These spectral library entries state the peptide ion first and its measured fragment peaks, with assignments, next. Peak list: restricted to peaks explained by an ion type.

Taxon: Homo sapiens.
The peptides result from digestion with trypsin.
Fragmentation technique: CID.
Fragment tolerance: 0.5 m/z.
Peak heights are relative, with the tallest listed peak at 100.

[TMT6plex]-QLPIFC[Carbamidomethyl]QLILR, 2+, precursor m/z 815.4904
m=1159.6 h=100 "y9"
m=358.3 h=49 "b1"
m=471.3 h=48 "b2"
m=1272.8 h=29 "y10"
m=1160.7 h=25 "y9 isotope"
m=443.2 h=16 "a2"
m=330.3 h=16 "a1"
m=681.4 h=15 "b4"
m=806.3 h=15 "prec-H2O++"
m=949.4 h=12 "y7"
m=828.4 h=8 "b5"
m=1116.6 h=7 "b7"
m=1273.7 h=7 "y10 isotope"
Confidence: 99%